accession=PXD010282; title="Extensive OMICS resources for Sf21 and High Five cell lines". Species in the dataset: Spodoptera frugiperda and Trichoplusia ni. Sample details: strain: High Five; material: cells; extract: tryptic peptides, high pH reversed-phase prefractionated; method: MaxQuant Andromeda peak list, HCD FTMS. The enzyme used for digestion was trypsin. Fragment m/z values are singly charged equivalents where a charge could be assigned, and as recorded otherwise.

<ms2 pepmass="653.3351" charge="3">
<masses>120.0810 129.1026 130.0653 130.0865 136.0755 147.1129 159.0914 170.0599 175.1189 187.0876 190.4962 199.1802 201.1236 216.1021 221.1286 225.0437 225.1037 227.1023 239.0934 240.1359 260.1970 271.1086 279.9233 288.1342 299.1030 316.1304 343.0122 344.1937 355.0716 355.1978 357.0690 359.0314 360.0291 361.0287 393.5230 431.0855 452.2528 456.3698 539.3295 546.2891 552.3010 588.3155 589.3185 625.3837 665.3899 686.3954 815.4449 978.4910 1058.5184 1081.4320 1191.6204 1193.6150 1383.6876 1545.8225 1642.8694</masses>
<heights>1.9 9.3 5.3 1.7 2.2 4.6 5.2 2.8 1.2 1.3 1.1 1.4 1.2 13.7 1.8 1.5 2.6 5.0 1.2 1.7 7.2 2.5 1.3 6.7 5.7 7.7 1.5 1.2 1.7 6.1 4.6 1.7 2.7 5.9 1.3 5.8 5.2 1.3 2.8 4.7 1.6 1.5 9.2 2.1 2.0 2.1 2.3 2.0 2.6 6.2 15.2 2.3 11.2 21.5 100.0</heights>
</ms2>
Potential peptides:
#1 WEPPEKPGGTVDLYEIK (0.90)
Calculated monoisotopic mass: 1956.9833 Da; Explained intensity: 62%; Backbone bonds with an ion: 7 of 16; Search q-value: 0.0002; Protein match: Cytokine receptor (LOC113492128, A0A7E5VAE2); Order not fixed by the main ion series: W1-E2, P4-K6, P7-D12, Y14-E15
Labelled peaks: y1-H2O = 129.1026; y1-NH3 = 130.0865; Imm-Y = 136.0755; y1 = 147.1129; Imm-W = 159.0914; int(TV) = 201.1236; int(EP) = 227.1023; y2 = 260.1970; a2 = 288.1342; b2 = 316.1304; int(PEK) = 355.1978; int(PPEK) = 452.2528; y4 = 552.3010; y5 = 665.3899; y11 = 1191.6204; y14 = 1545.8225; y15 = 1642.8694